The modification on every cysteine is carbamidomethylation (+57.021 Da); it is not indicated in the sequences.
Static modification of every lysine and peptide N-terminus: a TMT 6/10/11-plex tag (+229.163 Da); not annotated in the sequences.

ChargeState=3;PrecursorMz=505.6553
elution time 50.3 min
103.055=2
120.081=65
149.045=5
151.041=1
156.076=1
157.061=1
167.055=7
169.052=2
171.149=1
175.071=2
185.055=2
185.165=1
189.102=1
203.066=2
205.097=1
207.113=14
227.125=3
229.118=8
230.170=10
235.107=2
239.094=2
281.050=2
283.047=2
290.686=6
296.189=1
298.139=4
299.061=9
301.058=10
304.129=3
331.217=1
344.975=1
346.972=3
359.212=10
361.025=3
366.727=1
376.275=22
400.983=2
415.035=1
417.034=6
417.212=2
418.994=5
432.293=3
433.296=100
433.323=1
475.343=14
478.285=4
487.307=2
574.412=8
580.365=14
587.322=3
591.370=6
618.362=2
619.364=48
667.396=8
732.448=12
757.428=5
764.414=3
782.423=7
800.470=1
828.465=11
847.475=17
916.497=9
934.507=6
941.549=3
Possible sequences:
* LEDLGAIVVK (very likely)
Error: -2.9 ppm
Source protein: Dihydroorotate dehydrogenase (pyrD, A0ABX6NJV3)
Position in protein: 43-52
Species: Oceanidesulfovibrio marinus
Peak annotations: cleaved tag at 230.170, y1 at 376.275, y2 at 475.343, y3 at 574.412, b3 at 587.322, b5 at 757.428, a6 at 800.470, b6 at 828.465, b7 at 941.549
Probable co-eluting peptide: EFILDSFGK [z=3] - y2 at 433.296, y3 at 580.365, b3 at 619.364, y4 at 667.396, b4 at 732.448, y5 at 782.423, b5 at 847.475, b6 at 934.507

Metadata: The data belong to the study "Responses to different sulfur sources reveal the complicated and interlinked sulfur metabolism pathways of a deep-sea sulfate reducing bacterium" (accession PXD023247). The sample is from Oceanidesulfovibrio marinus. Experimental condition: run type: fraction series; strain: CS1; material: cells. Protease for the digest: trypsin. Acquisition: HCD on Q Exactive Plus.